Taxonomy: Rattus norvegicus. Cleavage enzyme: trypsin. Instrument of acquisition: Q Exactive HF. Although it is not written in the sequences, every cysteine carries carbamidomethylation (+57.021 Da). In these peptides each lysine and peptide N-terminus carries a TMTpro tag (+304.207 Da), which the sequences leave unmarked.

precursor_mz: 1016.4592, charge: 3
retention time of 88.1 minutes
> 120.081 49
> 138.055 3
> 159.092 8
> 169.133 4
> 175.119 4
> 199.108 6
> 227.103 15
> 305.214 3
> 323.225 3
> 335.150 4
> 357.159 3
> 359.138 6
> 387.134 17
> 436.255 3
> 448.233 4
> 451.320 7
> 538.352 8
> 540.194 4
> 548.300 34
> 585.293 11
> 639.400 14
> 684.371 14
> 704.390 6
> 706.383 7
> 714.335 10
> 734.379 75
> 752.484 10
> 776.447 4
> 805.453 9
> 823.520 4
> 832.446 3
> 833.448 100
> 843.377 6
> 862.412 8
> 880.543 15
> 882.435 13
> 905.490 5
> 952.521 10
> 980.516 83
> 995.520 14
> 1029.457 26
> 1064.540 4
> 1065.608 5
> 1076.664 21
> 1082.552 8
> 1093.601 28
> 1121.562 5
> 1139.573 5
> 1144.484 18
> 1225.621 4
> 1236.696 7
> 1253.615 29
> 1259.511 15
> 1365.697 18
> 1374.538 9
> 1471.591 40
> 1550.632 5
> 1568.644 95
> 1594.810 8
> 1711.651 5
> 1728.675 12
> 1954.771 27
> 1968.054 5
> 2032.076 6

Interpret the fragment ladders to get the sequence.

The precursor appears at m/z 1016.4592 with charge 3+; its neutral mass is 3046.356 Da.

y series from the C-terminal end, starting value H2O + H+ (19.018):
y1 175.119: +156.101 = R
y2 335.150: +160.031 = C(+57.02)
y3 448.233: +113.083 = L/I
y4 585.293: +137.060 = H
y5 714.335: +129.042 = E
y6 843.377: +129.042 = E
y7 1029.457: +186.080 = W
y8 1144.484: +115.027 = D
y9 1259.511: +115.027 = D
y10 1374.538: +115.027 = D
y11 1471.591: +97.053 = P
y12 1568.644: +97.053 = P
y13 1728.675: +160.031 = C(+57.02)
y15 1954.771: +226.096 = possibly E + P (order not shown)
MH+ - last y ion: 1092.59 = a stretch of undetermined residues

b ladder, starting at 1.007 for a proton, read from the N-terminus:
b 548.300: +547.293 = possibly D + Q, or E + N, or G + W, after taking off the terminal +304.21 (order not shown)
b 734.379: +186.079 = W
b 833.448: +99.069 = V
b 980.516: +147.068 = F
b 1093.601: +113.085 = L/I

Partial sequence: [547.293 Da]WVFL[226.096 Da]CPPDDDWEEHLCR. L stands for leucine or isoleucine, which have the same mass.

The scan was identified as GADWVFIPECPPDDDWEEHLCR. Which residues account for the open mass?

Gap 547.293 -> (+304.21)-GAD (547.293)
Gap 226.096 -> PE (226.095)
The peptide's calculated mass is 3046.355 Da.

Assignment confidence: 99%
Fragment matches: 175.119 y1+, 335.150 y2+, 448.233 y3+, 585.293 y4+, 714.335 y5+, 843.377 y6+, 1029.457 y7+, 1144.484 y8+, 1259.511 y9+, 1374.538 y10+, 1471.591 y11+, 1568.644 y12+, 1728.675 y13+, 1954.771 y15+, 548.300 b3+, 734.379 b4+, 833.448 b5+, 980.516 b6+, 1093.601 b7+, 1550.632 y12-H2O+, 1711.651 y13-NH3+, 706.383 a4+, 805.453 a5+, 952.521 a6+, 1065.608 a7+, 199.108 int PE-CO, 227.103 int PE, 387.134 int PEC, 540.194 int PPDDD, 120.081 immonium F, 159.092 immonium W, 305.214 cleaved tag